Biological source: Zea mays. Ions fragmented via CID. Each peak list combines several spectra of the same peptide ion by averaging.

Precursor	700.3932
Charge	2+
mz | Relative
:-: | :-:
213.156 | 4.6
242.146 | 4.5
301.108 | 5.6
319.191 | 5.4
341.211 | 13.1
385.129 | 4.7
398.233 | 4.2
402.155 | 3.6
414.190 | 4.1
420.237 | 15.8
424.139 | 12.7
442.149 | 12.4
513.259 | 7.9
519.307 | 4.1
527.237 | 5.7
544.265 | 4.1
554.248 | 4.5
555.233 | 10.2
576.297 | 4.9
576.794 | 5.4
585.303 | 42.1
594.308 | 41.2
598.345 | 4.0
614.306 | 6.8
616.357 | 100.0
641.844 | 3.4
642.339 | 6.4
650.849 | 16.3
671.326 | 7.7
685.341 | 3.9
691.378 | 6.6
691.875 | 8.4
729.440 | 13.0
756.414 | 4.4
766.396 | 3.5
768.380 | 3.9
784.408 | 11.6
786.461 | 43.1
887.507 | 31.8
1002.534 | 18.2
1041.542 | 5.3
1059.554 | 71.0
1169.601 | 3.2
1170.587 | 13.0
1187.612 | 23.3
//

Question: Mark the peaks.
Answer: b2 (213.156); int LQ (242.146); int QGD (301.108); y3 (319.191); b3 (341.211); b4 (398.233); int QGDT (402.155); int LQGD (414.190); y4 (420.237); b5 (513.259); y5 (519.307); y12-H2O 2+ (585.303); y12 2+ (594.308); y6-H2O (598.345); b6 (614.306); y6 (616.357); y13-H2O 2+ (641.844); y13-NH3 2+ (642.339); y13 2+ (650.849); b7 (671.326); parent-H2O 2+ (691.378); parent-NH3 2+ (691.875); y7 (729.440); a8 (756.414); b8-H2O (766.396); b8 (784.408); y8 (786.461); y9 (887.507); y10 (1002.534); y11-H2O (1041.542); y11 (1059.554); y12-H2O (1169.601); y12-NH3 (1170.587); y12 (1187.612)

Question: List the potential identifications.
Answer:
* VLQGDTGLPVTTAK: 99%

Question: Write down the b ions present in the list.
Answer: b2, b3, b4, b5, b6, b7 and b8.

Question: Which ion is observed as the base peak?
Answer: m/z 616.357 is identified as y6, representing the last 6 residues (PVTTAK), charge 1+.

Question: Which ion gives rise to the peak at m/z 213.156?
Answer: Ion: b2. m/z: 213.156. Corresponds to the first 2 residues (VL), charge 1+.

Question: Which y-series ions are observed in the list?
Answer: y3, y4, y5, y6, y7, y8, y9, y10, y11, y12 and y13.